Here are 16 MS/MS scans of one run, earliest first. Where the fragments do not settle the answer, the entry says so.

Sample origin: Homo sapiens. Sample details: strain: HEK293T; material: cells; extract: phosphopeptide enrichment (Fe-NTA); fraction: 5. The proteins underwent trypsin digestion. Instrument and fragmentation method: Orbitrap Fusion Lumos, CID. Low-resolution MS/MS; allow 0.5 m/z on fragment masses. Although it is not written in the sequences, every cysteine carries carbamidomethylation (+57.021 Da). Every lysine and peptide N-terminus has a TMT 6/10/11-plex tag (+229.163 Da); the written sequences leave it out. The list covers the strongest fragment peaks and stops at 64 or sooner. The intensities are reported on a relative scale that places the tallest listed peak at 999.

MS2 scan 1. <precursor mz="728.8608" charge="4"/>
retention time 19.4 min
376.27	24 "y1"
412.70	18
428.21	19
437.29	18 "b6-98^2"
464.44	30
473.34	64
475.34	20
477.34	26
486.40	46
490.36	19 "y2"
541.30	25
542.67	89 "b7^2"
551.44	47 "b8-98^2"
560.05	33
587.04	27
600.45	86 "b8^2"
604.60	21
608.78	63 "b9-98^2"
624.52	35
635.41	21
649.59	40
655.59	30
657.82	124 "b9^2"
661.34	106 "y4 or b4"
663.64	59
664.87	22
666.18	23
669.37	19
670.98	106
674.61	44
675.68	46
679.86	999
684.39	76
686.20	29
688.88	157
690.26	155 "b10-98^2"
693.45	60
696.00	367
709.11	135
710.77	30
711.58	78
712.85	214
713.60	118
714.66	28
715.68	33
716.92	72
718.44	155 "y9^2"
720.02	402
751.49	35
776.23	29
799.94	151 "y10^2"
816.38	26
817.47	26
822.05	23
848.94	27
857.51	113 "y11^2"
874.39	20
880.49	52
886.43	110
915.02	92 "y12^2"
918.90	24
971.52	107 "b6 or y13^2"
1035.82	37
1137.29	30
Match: SRSTT(ph)ELDDYSTNKN(deam)GNNK
Match confidence: 0.85
Not ruled out: other (0.15)
Precursor mass error: -1.0 ppm
Matched intensity: 25%
Species: Homo sapiens
Precursor neutral mass: 2911.414 Da

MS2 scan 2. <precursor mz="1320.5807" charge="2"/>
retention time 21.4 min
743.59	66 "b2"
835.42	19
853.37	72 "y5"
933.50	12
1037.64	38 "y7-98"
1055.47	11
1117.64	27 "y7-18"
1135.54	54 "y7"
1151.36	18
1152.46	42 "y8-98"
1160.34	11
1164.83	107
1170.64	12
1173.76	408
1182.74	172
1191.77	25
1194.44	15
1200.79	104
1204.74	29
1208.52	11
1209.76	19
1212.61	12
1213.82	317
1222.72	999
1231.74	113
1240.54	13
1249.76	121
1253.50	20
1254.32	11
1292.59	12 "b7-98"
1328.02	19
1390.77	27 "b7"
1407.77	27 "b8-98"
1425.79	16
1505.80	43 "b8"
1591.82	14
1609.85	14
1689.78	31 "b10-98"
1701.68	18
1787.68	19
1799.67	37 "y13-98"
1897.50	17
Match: RKPS(ph)TS(ph)DDS(ph)DSNFEK
Match confidence: 0.30
Not ruled out: RKPS(ph)T(ph)SDDS(ph)DSNFEK (0.20); RKPST(ph)S(ph)DDS(ph)DSNFEK (0.10); RKPS(ph)TS(ph)DDSDS(ph)NFEK (0.10); other (0.30)
Precursor neutral mass: 2639.147 Da

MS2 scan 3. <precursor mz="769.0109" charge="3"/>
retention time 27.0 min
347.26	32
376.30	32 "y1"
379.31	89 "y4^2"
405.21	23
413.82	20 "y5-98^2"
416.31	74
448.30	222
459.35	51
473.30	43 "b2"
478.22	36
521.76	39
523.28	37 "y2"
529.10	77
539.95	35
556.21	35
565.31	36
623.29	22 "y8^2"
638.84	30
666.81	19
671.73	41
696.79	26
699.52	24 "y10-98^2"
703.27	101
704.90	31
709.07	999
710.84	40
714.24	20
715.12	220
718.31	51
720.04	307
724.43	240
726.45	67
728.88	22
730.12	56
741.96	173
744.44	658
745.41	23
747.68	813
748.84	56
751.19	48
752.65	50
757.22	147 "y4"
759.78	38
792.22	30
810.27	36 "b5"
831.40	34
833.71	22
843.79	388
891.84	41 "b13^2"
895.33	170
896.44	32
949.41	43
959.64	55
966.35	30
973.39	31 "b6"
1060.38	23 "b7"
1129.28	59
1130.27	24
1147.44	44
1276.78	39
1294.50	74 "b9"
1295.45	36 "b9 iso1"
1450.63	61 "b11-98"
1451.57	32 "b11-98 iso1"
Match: ENYSSYSSFSS(ph)PHM(ox)K
Match confidence: 0.80
Not ruled out: other (0.20)
Precursor neutral mass: 2304.011 Da

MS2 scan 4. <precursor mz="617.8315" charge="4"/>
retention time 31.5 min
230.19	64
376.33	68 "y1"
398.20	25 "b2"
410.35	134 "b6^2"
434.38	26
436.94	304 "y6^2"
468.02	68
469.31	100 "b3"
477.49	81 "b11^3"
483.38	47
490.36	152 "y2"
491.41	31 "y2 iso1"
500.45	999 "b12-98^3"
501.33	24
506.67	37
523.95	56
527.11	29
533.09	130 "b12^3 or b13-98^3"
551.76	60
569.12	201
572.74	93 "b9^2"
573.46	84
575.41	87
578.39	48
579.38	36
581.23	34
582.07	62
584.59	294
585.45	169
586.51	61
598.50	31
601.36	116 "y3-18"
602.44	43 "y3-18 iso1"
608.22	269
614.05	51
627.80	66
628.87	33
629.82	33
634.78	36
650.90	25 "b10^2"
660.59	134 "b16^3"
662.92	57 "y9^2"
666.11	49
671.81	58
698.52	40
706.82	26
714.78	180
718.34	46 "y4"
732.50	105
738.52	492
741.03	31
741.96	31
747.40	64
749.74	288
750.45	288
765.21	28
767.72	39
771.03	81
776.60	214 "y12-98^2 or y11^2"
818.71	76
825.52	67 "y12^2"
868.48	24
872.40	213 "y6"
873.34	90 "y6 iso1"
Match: PAAPPRPLDRES(ph)PGVENK
Match confidence: 0.99
Not ruled out: none in contention
Precursor mass error: -0.9 ppm
Matched intensity: 44%
Species: Homo sapiens
Precursor neutral mass: 2467.297 Da

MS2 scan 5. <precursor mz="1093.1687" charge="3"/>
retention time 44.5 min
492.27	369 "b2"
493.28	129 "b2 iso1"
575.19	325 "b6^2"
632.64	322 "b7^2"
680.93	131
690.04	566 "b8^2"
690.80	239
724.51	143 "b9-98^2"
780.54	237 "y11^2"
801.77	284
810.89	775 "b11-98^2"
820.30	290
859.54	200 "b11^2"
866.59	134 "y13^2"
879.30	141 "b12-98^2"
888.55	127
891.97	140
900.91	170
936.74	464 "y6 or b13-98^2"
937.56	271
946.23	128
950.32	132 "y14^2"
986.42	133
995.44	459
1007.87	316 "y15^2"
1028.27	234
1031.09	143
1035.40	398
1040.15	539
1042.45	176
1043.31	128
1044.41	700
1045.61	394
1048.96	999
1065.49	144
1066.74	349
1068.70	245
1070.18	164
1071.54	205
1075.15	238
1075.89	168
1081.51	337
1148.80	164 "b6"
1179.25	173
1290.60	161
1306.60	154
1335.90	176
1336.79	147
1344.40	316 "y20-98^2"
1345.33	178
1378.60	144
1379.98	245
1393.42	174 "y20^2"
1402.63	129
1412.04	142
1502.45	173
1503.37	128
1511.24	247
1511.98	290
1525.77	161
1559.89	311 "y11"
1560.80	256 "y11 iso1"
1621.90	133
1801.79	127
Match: FDALKDDDS(ph)GDHDQNEEN(deam)STQK with an M+1 precursor
Match confidence: 0.50
Not ruled out: FDALKDDDS(ph)GDHDQNEENSTQ(deam)K with an M+1 precursor (0.25); FDALKDDDS(ph)GDHDQN(deam)EENSTQK with an M+1 precursor (0.15); other (0.10)
Species: Homo sapiens
Precursor neutral mass: 3276.484 Da (M+1 peak)

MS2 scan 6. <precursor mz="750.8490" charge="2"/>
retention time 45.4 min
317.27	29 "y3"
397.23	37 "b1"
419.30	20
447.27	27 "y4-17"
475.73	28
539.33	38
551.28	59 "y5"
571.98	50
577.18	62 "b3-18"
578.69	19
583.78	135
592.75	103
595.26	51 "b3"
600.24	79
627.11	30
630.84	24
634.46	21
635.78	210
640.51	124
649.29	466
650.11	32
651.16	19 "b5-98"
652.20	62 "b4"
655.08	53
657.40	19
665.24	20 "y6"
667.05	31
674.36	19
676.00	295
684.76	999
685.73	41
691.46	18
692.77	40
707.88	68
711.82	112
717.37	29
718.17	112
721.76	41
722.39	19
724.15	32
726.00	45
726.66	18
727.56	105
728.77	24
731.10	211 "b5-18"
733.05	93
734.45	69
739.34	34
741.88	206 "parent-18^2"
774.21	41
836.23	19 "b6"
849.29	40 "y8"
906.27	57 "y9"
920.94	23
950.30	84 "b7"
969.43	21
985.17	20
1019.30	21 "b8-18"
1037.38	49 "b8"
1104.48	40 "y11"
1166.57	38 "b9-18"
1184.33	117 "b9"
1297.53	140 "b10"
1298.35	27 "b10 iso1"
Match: S(ph)PTGPSNSFLAN
Match confidence: 0.99
Not ruled out: none in contention
Precursor mass error: -1.7 ppm
Matched intensity: 27%
Species: Homo sapiens
Precursor neutral mass: 1499.683 Da

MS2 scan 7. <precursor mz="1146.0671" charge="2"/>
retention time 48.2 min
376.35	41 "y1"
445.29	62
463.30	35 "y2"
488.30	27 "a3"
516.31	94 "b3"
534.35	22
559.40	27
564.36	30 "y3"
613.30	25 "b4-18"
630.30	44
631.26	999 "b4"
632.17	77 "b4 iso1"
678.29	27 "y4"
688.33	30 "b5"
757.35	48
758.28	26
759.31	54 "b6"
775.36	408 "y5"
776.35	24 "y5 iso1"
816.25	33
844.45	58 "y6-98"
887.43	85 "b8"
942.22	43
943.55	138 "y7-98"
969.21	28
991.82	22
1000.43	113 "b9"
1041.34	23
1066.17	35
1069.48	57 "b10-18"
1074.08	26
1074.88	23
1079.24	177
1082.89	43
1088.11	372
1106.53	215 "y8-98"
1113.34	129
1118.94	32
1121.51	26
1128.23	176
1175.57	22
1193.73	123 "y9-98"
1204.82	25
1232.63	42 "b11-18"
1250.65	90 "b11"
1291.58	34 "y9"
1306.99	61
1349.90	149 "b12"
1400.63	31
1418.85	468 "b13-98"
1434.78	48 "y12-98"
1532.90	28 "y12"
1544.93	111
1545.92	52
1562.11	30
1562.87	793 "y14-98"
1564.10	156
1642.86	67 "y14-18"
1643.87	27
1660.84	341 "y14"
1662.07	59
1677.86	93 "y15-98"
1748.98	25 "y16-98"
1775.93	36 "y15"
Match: SQAN(deam)GAGALSYVS(ph)PNTSK
Match confidence: 0.90
Not ruled out: none in contention
Precursor mass error: -2.2 ppm
Matched intensity: 71%
Species: Homo sapiens
Precursor neutral mass: 2290.120 Da

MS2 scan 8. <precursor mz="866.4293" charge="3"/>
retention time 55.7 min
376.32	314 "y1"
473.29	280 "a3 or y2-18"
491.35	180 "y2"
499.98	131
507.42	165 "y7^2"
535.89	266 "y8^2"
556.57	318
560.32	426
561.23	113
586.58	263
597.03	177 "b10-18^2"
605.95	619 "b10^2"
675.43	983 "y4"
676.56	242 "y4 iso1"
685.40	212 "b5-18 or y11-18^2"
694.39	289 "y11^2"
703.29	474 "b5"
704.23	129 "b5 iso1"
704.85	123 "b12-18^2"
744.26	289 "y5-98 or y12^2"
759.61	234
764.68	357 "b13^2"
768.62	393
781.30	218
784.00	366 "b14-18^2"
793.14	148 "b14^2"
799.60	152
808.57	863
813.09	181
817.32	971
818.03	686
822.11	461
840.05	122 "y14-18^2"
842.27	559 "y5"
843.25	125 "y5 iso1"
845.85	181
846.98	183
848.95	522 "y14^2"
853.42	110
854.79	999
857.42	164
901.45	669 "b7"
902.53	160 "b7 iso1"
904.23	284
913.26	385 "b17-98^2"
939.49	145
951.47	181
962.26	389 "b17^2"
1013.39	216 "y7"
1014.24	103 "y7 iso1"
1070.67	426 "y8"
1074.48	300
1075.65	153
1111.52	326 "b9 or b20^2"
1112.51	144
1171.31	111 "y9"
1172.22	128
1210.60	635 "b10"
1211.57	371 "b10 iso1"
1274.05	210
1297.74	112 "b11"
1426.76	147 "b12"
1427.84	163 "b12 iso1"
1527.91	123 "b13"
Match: PSSTTPTPLVSETGGNS(ph)PSDK
Match confidence: 0.98
Not ruled out: none in contention
Precursor mass error: -0.6 ppm
Matched intensity: 57%
Species: Homo sapiens
Precursor neutral mass: 2596.266 Da

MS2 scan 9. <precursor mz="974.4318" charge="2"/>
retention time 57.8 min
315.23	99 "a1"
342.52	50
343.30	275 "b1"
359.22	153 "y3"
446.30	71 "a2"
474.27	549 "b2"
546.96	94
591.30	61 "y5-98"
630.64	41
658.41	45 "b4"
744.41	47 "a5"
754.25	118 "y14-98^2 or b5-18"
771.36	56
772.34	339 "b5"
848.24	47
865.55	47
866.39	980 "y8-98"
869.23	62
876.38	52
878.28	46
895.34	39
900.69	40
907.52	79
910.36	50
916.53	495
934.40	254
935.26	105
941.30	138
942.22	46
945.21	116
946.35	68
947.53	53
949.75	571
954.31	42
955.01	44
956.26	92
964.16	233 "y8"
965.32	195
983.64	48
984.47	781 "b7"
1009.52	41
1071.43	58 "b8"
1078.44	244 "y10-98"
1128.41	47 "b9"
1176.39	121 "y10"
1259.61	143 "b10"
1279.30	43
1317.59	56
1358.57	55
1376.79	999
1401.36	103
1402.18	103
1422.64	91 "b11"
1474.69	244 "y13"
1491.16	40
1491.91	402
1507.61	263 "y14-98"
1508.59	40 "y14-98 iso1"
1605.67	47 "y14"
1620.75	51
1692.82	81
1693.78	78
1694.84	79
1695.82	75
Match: LMPSNPDSGMYS(ph)PSR
Match confidence: 0.99
Not ruled out: none in contention
Precursor mass error: +1.0 ppm
Matched intensity: 49%
Species: Homo sapiens
Precursor neutral mass: 1946.849 Da

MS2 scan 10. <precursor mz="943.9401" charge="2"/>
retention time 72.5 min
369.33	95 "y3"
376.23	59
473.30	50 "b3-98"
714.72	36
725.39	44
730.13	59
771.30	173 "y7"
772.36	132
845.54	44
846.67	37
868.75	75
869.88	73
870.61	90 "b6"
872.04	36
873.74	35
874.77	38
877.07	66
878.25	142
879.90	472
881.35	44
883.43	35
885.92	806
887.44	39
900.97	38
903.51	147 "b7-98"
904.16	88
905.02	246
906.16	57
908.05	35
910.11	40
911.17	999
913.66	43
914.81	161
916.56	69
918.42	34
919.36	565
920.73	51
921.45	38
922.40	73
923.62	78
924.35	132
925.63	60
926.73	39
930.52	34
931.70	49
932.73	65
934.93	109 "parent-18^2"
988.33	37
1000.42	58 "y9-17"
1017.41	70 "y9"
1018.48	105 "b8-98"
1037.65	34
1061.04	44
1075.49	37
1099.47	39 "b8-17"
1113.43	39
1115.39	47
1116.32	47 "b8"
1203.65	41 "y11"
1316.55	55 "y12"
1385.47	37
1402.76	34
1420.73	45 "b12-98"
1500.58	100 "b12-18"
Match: SS(ph)SLQ(deam)GMDMASLPPR
Match confidence: 0.45
Not ruled out: other (0.55)
Precursor neutral mass: 1885.866 Da

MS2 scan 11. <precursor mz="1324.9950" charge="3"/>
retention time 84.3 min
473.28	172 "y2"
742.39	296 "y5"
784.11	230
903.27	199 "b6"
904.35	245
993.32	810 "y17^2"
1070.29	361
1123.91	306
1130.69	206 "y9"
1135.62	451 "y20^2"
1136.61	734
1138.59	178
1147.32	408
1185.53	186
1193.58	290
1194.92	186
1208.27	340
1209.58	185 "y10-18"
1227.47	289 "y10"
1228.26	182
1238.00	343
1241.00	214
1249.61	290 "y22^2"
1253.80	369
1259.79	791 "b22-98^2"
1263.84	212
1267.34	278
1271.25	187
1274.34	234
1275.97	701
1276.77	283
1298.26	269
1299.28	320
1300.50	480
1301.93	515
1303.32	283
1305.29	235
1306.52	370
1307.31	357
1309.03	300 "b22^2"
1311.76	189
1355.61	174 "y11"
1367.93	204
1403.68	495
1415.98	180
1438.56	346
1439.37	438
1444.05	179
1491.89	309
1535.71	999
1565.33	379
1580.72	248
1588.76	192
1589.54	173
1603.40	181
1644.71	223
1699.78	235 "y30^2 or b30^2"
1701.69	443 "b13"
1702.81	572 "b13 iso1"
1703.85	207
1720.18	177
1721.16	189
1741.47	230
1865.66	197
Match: SQEELSPS(ph)PPLLNPSTPQSTESQPTTGEPATPK with an M+2 precursor
Match confidence: 0.40
Not ruled out: SQEELS(ph)PSPPLLNPSTPQSTESQPTTGEPATPK with an M+2 precursor (0.20); SQEELSPS(ph)PPLLN(deam)PSTPQSTESQPTTGEPATPK with an M+1 precursor (0.10); other (0.30)
Precursor neutral mass: 3971.963 Da (M+2 peak)

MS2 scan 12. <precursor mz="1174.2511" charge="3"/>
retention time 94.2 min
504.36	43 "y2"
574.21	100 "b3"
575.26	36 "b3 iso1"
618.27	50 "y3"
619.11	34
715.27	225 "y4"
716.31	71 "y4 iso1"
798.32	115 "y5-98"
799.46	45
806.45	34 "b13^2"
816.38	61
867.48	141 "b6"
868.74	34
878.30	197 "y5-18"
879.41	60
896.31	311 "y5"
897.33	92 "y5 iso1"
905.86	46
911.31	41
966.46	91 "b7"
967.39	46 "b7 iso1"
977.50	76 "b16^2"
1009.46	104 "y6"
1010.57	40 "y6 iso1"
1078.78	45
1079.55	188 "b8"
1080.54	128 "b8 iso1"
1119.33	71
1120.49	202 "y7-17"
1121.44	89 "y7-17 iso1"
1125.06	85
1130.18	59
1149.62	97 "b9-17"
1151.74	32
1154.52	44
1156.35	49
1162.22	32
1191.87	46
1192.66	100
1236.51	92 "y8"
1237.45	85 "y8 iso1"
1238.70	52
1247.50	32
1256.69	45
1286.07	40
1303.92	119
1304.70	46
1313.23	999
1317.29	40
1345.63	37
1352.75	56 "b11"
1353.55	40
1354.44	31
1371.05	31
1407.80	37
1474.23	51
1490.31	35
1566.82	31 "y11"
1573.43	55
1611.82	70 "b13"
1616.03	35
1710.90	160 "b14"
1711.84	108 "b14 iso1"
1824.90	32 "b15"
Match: ENTPPVVISADQMVNEDSQVQIT(ph)PNQK with an M+1 precursor
Match confidence: 0.70
Not ruled out: ENTPPVVISADQMVN(deam)EDSQVQIT(ph)PNQK (0.15); ENTPPVVISADQMVNEDSQ(deam)VQIT(ph)PNQK (0.10)
Species: Homo sapiens
Precursor neutral mass: 3519.731 Da (M+1 peak)

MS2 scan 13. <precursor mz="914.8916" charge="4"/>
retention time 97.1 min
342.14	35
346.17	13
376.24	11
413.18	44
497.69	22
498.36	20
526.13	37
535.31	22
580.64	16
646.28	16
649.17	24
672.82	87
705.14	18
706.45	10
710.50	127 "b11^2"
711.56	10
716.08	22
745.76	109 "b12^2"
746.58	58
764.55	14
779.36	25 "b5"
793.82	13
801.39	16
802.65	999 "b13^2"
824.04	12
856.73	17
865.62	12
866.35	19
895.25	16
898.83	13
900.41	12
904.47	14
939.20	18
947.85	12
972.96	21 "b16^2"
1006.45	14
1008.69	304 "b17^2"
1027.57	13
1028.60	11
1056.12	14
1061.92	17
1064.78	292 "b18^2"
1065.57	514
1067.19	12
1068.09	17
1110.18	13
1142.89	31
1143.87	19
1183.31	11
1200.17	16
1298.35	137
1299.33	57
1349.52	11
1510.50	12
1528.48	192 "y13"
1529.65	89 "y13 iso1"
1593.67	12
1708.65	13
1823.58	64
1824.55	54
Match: MLPHAPGVQMQAIPEDAIPEES(ph)GDEDEDDPD
Match confidence: 0.90
Not ruled out: none in contention
Precursor mass error: -1.3 ppm
Matched intensity: 56%
Species: Homo sapiens
Precursor neutral mass: 3655.537 Da

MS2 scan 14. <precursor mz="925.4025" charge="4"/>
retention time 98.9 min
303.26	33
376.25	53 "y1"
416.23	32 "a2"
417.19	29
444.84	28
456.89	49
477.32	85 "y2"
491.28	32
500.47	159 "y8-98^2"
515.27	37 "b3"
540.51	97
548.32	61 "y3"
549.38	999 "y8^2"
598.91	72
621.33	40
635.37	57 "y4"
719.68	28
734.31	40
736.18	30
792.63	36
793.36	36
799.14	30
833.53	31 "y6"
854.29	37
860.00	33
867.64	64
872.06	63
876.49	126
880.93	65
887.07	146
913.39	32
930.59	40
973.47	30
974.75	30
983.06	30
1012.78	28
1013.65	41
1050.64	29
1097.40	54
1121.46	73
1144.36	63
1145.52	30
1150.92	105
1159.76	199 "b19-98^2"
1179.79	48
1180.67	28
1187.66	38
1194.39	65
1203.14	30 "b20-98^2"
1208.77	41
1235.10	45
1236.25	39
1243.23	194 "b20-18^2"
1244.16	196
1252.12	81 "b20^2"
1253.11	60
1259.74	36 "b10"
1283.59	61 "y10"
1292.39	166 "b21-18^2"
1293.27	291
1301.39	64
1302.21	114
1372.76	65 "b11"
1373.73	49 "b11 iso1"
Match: LTALNDSSLDLS(ph)M(ox)DS(ph)DNSMSVPS(ph)PTSATK
Match confidence: 0.30
Not ruled out: LTALNDSSLDLSM(ox)DS(ph)DNS(ph)MSVPS(ph)PTSATK (0.20); LTALNDSSLDLS(ph)M(ox)DSDNS(ph)MSVPS(ph)PTSATK (0.20); LTALNDSSLDLSMDS(ph)DNS(ph)M(ox)SVPS(ph)PTSATK (0.15); other (0.15)
Species: Homo sapiens
Precursor neutral mass: 3697.581 Da

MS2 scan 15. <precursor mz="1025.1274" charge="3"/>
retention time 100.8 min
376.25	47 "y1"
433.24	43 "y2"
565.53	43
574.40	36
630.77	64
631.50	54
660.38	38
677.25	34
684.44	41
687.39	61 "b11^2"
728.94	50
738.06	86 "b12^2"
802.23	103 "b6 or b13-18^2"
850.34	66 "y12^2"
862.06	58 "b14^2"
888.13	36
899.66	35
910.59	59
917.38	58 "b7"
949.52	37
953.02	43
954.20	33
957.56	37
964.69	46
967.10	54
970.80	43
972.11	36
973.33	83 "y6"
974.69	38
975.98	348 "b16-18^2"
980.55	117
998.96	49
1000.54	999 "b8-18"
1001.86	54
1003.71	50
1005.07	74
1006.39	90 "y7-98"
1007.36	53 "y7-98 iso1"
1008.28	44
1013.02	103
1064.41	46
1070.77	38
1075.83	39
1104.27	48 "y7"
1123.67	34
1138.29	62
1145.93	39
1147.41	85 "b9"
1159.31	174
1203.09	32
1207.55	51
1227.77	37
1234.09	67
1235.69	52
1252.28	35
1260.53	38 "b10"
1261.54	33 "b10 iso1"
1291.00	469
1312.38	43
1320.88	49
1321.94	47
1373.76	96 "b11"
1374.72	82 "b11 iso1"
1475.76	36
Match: VSSDALDTELLTM(ox)TDMMS(ph)EDEGK with an M+1 precursor
Match confidence: 0.85
Not ruled out: VSSDALDTELLTMTDM(ox)MS(ph)EDEGK with an M+1 precursor (0.05)
Matched intensity: 48%
Species: Homo sapiens
Precursor neutral mass: 3072.360 Da (M+1 peak)

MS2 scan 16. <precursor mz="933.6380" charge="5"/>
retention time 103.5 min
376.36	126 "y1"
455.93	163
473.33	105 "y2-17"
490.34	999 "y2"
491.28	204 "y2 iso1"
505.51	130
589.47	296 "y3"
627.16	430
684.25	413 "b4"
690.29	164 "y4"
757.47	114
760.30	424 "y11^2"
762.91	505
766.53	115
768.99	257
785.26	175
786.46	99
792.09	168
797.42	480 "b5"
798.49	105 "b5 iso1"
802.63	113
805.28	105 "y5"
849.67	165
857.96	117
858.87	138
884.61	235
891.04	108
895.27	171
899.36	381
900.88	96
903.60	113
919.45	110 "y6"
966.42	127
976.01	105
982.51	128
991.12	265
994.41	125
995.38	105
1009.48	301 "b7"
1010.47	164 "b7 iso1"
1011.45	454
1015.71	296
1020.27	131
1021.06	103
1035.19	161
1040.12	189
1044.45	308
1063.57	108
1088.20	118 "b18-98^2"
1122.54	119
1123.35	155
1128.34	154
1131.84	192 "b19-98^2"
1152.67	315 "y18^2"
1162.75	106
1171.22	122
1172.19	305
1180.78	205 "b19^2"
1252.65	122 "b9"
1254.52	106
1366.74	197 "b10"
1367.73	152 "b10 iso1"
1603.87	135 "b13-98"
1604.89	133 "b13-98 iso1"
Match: NQLVLIVNENPAS(ph)PPETFSPS(ph)PPPDNPDEQMNDTVNK with an M+1 precursor
Match confidence: 0.60
Not ruled out: NQLVLIVNENPAS(ph)PPETFSPS(ph)PPPDN(deam)PDEQMNDTVNK (0.10); NQLVLIVNENPAS(ph)PPETFS(ph)PSPPPDNPDEQMNDTVNK with an M+1 precursor (0.10); other (0.20)
Precursor neutral mass: 4663.154 Da (M+1 peak)